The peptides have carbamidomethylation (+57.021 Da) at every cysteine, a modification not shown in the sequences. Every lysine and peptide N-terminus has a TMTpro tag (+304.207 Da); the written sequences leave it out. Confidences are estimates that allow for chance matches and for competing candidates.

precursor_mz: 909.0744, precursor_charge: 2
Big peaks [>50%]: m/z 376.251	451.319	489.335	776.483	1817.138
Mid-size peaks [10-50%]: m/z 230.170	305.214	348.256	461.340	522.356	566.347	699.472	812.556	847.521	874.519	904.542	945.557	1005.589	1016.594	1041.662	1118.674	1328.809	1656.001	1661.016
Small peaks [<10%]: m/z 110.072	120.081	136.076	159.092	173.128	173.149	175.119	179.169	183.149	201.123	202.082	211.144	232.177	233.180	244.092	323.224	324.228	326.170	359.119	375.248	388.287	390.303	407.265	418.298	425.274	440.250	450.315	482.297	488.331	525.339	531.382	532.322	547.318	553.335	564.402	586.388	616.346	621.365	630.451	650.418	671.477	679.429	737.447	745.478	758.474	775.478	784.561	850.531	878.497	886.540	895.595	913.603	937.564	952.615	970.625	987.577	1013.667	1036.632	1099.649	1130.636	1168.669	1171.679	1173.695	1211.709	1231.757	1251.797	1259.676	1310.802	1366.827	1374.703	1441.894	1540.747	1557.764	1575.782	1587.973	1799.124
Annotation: y1 +K at 451.319, y2 +D at 566.347, y3 +L at 679.429, y4 +P at 776.483, y5 +A at 847.521, y6 +G at 904.542, y7 +T at 1005.589, y8 +L at 1118.674, y9 +L at 1231.757, y10 +P at 1328.809, y11 +L at 1441.894, b1 +A at 376.251, b2 +L at 489.335, b3 +P at 586.388, b4 +L at 699.472, b5 +L at 812.556, b6 +T at 913.603, b7 +G at 970.625, b8 +A at 1041.662, b10 +PL at 1251.797, b11 +D at 1366.827, y4-H2O at 758.474, y7-H2O at 987.577, y10-H2O at 1310.802, b6-H2O at 895.595, b7-H2O at 952.615, a1 at 348.256, a2 at 461.340, a4 at 671.477, a5 at 784.561, a8 at 1013.667, precursor at 1817.138, int(LP-CO) at 183.149, int(LP) at 211.144, int(LPL) at 324.228, int(PLD) at 326.170, int(PLLT) at 425.274, int(PLLTG) at 482.297, int(PLLTGA) at 553.335, whole tag at 305.214
Proposed peptide: ALPLLTGAPLDK
Match probability: 0.99
Mods: only the fixed ones; Elemental formula: C72[13C]14H147N15[15N]4O22; Calculated mass: 1816.1319 Da; Error: +1.3 ppm; Bonds covered: 11 of 11; Taxon: Python bivittatus

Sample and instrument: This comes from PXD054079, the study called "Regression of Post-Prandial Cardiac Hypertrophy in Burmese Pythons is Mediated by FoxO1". Taxon: Python bivittatus. The study asks how post-prandial cardiac hypertrophy in Burmese pythons regresses during fasting after a meal. Python ventricular tissue from several feeding timepoints (2 pythons per timepoint, 2 preparations per ventricle) was profiled by TMT-based proteomics alongside transcriptomics, and FoxO1 function was tested in cultured cardiomyocytes treated with post-fed python plasma. Sample details: material: heart ventricle tissue; mixed: pooled feeding timepoints (TMT multiplex). Digestion enzyme: trypsin. Data acquired on Q Exactive HF-X. Fragment m/z values are singly charged equivalents where a charge could be assigned, and as recorded otherwise.